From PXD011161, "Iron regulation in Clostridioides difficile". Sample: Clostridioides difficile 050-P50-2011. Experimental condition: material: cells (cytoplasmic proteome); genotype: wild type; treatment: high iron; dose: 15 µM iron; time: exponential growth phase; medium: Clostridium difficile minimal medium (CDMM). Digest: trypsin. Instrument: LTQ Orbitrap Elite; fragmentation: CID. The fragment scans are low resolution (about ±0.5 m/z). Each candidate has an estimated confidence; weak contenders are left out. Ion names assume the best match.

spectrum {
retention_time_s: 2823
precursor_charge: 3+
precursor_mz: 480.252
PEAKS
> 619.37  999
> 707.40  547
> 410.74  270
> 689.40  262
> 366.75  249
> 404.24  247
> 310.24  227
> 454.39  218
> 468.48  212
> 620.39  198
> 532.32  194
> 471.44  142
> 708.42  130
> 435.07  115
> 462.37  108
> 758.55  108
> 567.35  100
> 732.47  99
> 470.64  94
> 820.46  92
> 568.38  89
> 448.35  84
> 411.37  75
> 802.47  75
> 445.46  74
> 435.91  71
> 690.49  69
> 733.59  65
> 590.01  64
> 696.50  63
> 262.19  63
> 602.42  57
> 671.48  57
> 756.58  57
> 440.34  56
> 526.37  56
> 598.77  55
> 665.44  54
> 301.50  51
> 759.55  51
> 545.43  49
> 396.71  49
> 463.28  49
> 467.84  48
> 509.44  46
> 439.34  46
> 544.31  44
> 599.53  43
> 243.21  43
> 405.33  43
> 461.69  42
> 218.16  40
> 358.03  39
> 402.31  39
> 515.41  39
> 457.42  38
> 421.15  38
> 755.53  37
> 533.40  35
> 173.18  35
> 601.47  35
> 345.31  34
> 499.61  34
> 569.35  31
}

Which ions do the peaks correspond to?
218.16 = y2, 404.24 = y4, 532.32 = y5, 619.37 = y6, 310.24 = y6 2+, 732.47 = y7, 366.75 = y7 2+, 448.35 = y8 2+, 243.21 = b2, 457.42 = b4, 544.31 = b5, 707.40 = b6, 820.46 = b7, 410.74 = b7 2+, 454.39 = b8 2+, 526.37 = b5-H2O, 689.40 = b6-H2O, 802.47 = b7-H2O, 405.33 = y4 M+1, 533.40 = y5 M+1, 620.39 = y6 M+1, 690.49 = b6-H2O M+1, 708.42 = b6 M+1

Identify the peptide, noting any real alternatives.
IETISYISQGEAK (confidence 0.99)